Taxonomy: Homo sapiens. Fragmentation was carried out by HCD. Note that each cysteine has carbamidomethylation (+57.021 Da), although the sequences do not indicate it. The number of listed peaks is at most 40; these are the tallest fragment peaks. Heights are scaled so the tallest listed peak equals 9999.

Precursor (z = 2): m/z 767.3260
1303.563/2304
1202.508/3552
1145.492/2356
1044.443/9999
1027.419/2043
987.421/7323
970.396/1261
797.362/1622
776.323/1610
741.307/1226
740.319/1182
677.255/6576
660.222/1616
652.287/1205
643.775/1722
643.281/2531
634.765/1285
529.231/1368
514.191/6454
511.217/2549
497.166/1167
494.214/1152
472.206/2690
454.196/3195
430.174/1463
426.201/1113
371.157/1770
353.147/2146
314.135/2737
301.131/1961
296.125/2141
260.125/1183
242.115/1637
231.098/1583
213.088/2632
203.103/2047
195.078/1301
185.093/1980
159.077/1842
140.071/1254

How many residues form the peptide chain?
Length: 14 residues.

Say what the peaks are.
159.077: internal TG
203.103: a2
213.088: b2-H2O
231.098: b2
242.115: internal TTG-H2O
260.125: internal TTG
301.131: internal YH
314.135: b3-H2O
371.157: b4-H2O
430.174: internal YHE
472.206: b5-H2O
494.214: y8²⁺
497.166: y4-NH3
514.191: y4
529.231: b6-H2O
643.281: y12-H2O²⁺
652.287: y12²⁺
660.222: y5-NH3
677.255: y5
740.319: b8-H2O
741.307: b8-NH3
776.323: y6
970.396: y8-NH3
987.421: y8
1027.419: y9-NH3
1044.443: y9
1145.492: y10
1202.508: y11
1303.563: y12

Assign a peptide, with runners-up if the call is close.
1) ETTGTGPNVYHEND 99%

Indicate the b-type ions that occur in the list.
b2.